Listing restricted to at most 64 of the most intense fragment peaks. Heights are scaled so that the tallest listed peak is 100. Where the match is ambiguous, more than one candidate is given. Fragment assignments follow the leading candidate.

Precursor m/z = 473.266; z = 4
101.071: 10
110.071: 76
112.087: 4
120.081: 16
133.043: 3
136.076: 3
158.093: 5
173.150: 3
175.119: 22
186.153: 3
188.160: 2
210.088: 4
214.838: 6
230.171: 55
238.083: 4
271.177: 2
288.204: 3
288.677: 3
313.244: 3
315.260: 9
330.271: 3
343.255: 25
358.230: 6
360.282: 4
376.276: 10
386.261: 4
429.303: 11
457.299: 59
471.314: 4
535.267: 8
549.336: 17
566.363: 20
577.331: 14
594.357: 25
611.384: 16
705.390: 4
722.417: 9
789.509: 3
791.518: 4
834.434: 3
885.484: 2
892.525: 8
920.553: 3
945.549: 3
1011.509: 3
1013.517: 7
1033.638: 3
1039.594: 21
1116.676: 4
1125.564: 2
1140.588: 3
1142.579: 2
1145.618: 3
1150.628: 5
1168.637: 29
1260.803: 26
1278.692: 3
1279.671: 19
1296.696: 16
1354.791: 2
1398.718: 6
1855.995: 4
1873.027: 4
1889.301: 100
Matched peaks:
110.071 → immonium H
457.299 → b2
230.171 → cleaved tag
1168.637 → y7
594.357 → b3
343.255 → b1
175.119 → y1
1039.594 → y6
566.363 → a3
1279.671 → y8-NH3
1296.696 → y8
120.081 → immonium F
577.331 → b3-NH3
429.303 → a2
101.071 → immonium Q
722.417 → b4
315.260 → a1
535.267 → y4
892.525 → y5
158.093 → y1-NH3
1150.628 → y7-H2O
705.390 → b4-NH3
112.087 → immonium R-NH3
133.043 → immonium C(cam)
1278.692 → y8-H2O
288.677 → b3-H2O 2+
288.204 → y2
834.434 → b5-NH3
271.177 → y2-NH3
Potential peptides:
  [TMT6plex]-LNHQEFK[TMT6plex]SC[Carbamidomethyl]LR, near certain, 99%
Elemental formula: C77[13C]8H138N22[15N]2O22S | Matched intensity: 64% | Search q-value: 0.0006 | Protein match: Spectrin alpha chain, non-erythrocytic 1 (SPTAN1, Q13813) | Residues: 2343-2353 | Protein's organism: Homo sapiens

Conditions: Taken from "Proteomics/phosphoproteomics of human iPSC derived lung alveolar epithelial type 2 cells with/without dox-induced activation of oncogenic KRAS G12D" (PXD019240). Origin (species): Homo sapiens. The sample: strain: iPSC line with NKX2-1 GFP and SFTPC tdTomato reporters; material: iPSC-derived alveolar epithelial type 2 cells; genotype: doxycycline-inducible KRAS G12D in AAVS1; extract: whole proteome; tmt mix: doxycycline vs vehicle. Cleaved with trypsin. MS/MS acquired on Q Exactive HF-X. Fragments with a clear isotope pattern were recalculated as singly charged ions.